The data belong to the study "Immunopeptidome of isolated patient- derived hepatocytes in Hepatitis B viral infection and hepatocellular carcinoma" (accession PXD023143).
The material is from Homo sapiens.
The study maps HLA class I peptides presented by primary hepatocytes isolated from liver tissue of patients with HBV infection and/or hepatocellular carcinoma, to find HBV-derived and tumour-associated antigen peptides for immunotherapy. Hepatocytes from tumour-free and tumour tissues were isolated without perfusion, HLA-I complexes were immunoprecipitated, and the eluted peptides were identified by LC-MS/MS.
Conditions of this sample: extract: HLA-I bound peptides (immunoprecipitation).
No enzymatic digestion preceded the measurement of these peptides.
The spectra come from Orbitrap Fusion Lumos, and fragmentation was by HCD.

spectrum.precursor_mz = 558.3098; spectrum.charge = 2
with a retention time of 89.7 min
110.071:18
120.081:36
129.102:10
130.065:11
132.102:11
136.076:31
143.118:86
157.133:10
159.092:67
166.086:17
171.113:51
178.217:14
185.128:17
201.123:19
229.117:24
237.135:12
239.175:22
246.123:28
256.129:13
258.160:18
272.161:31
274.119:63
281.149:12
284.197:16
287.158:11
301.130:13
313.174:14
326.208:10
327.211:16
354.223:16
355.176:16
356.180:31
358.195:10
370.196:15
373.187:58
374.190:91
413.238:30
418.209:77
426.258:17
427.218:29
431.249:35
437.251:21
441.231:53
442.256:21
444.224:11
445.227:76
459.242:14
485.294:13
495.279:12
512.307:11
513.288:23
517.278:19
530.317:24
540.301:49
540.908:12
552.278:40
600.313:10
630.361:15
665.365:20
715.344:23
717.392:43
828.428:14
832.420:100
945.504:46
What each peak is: imm H (110.071); imm Y (136.076); a2 (143.118); b2 (171.113); y2 (281.149); b3 (284.197); y3 (418.209); internal SLVH (437.251); y4 (517.278); y5 (630.361); y6 (717.392); y7 (832.420); y8 (945.504)
Best hit: GLIDSLVHYV (confidence 0.99)
Calculated monoisotopic mass: 1114.6023 Da; Intensity explained: 30%; Bond coverage: 7 of 9; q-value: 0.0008; Organism: Homo sapiens; Neutral mass: 1114.605 Da